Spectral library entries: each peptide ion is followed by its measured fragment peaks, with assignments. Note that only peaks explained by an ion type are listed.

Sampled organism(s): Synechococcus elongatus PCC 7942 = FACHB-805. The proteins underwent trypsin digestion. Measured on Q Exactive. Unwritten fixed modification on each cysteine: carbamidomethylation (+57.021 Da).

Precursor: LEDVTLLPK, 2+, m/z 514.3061
102.055 [0.23] [Imm-E]
129.102 [0.24] [y1-H2O]
130.086 [0.07] [y1-NH3]
147.113 [0.20] [y1]
215.139 [0.97] [a2]
226.155 [0.16] [y2-H2O]
243.134 [0.30] [b2]
244.165 [1.00] [y2]
298.139 [0.26] [int DVT-H2O]
316.150 [0.30] [int DVT]
357.250 [0.22] [y3]
358.160 [0.14] [b3]
429.234 [0.21] [int DVTL]
445.192 [0.06] [int EDVT]
540.266 [0.10] [b5-H2O]
558.274 [0.05] [b5]
571.383 [0.11] [y5]
670.445 [0.05] [y6]
785.475 [0.21] [y7]
914.514 [0.08] [y8]
How sure: 0.99

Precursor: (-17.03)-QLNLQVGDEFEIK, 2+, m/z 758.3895
101.071 [0.06] [Imm-Q]
102.055 [0.04] [Imm-E]
120.081 [0.14] [Imm-F]
129.102 [0.09] [y1-H2O]
130.086 [0.07] [y1-NH3]
147.113 [0.15] [y1]
173.056 [0.06] [int GD]
197.129 [0.20] [a2]
200.139 [0.12] [int LN-CO]
225.123 [0.20] [b2]
228.134 [0.07] [int LN]
242.150 [0.05] [int LQ]
245.077 [0.04] [int DE]
260.197 [0.13] [y2]
277.118 [0.09] [int EF]
302.098 [0.10] [int GDE]
311.171 [0.02] [a3]
339.166 [1.00] [b3]
371.229 [0.07] [y3-H2O]
389.239 [0.05] [y3]
424.255 [0.20] [a4]
449.166 [0.04] [int GDEF]
452.250 [0.20] [b4]
536.309 [0.07] [y4]
563.282 [0.02] [b5-NH3]
665.350 [0.07] [y5]
837.399 [0.23] [y7]
936.467 [0.14] [y8]
1047.501 [0.08] [y9-NH3]
1064.522 [0.03] [y9]
How sure: 0.99

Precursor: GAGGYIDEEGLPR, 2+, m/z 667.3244
101.071 [0.27] [a2]
102.055 [0.10] [Imm-E]
112.087 [0.09] [Imm-R-NH3]
129.066 [0.31] [b2]
136.076 [0.95] [Imm-Y]
158.092 [0.11] [a3]
171.112 [0.14] [int GL]
175.119 [0.60] [y1]
186.087 [0.13] [b3]
215.113 [0.10] [a4]
243.109 [0.20] [b4]
255.145 [0.33] [y2-NH3]
272.171 [0.43] [y2]
278.113 [0.24] [int GGY]
378.177 [0.41] [a5]
406.172 [0.10] [b5]
442.277 [0.36] [y4]
571.319 [0.28] [y5]
700.362 [0.46] [y6]
815.388 [1.00] [y7]
928.472 [0.70] [y8]
1091.537 [0.14] [y9]
1205.570 [0.17] [y11]
How sure: 0.99

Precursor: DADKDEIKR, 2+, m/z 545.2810
159.076 [0.82] [a2]
175.119 [0.96] [y1]
187.071 [0.57] [b2]
244.129 [0.18] [int DK]
416.297 [0.34] [y3]
452.248 [0.34] [y7++]
660.368 [1.00] [y5]
788.460 [0.31] [y6]
How sure: 0.99